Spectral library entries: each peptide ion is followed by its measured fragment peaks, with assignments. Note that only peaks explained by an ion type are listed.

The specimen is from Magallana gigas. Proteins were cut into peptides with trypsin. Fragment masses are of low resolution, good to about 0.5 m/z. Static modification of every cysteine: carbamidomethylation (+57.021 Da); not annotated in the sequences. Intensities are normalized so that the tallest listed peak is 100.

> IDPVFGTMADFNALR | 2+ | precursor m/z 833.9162
1. 425.3   4 "b4"
2. 473.3   3 "y4"
3. 554.2   2 "b5-18"
4. 572.3   10 "b5"
5. 573.3   3 "b5 13C"
6. 620.4   4 "y5"
7. 629.4   3 "b6"
8. 702.4   2 "a7"
9. 711.1   16 "y13-18^2"
10. 720.1   100 "y13^2"
11. 730.4   5 "b7"
12. 731.4   3 "b7 13C"
13. 735.4   9 "y6"
14. 736.4   4 "y6 13C"
15. 806.4   17 "y7"
16. 807.5   8 "y7 13C"
17. 825.1   36 "prec-18^2"
18. 843.4   2 "b8-18"
19. 861.4   7 "b8"
20. 862.5   3 "b8 13C"
21. 932.5   6 "b9"
22. 933.5   2 "b9 13C"
23. 937.4   10 "y8"
24. 938.4   5 "y8 13C"
25. 1038.5   6 "y9"
26. 1039.5   3 "y9 13C"
27. 1047.4   3 "b10"
28. 1077.5   2 "y10-18"
29. 1095.5   30 "y10"
30. 1096.5   18 "y10 13C"
31. 1194.5   2 "b11"
32. 1224.6   6 "y11-18"
33. 1242.6   16 "y11"
34. 1243.6   11 "y11 13C"
Estimated confidence: 99%

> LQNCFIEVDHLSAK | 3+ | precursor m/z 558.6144
1. 242.2   6 "b2"
2. 663.2   4 "b5"
3. 670.5   4 "y6"
4. 717.1   100 "y12^2"
5. 769.5   4 "y7"
6. 772.3   10 "y13-18^2 or y13-17^2"
7. 781.2   8 "y13^2"
8. 898.6   4 "y8"
Estimated confidence: 99%